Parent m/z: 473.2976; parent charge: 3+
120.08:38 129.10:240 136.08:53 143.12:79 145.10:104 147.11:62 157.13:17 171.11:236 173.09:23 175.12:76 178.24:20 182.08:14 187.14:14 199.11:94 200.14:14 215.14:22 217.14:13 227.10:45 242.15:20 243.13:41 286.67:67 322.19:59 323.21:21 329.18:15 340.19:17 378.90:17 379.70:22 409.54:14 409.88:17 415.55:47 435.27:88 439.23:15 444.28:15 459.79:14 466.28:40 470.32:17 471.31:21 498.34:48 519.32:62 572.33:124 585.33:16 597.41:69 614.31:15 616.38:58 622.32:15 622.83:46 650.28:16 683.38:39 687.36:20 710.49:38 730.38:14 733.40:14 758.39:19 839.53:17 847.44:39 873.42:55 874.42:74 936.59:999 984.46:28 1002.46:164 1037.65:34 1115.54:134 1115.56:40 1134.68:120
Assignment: VAIPTPELKPPKK
Confidence: very high, 99%
Next best: none
Mods: none | Monoisotopic mass: 1416.8704 Da | Mass error: +0.4 ppm | Precursor neutral mass: 1416.871 Da | Order not shown by the fragments: V1-A2, K9-P11
Fragment annotation: y8 (936.59), y1-H2O (129.10), b2 (171.11), b11²⁺ (572.33), y10 (1134.68), int PT (199.11), a2 (143.12), y5 (597.41), y1 (147.11), y9²⁺ (519.32), int PE (227.10), int EL (243.13), b9-H2O²⁺ (466.28), y6 (710.49), y9 (1037.65), int EL-CO (215.14), int KPP (323.21), int PEL (340.19), y10³⁺ (378.90), y7 (839.53), y8-H2O²⁺ (459.79)

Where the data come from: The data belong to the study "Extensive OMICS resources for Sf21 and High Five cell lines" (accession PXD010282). Species in the dataset: Spodoptera frugiperda and Trichoplusia ni. Sample details: strain: High Five; material: cells; extract: tryptic peptides, high pH reversed-phase prefractionated; method: MaxQuant Andromeda peak list, HCD FTMS. Digest: trypsin. The software merged each recognised isotope cluster into one peak at charge 1.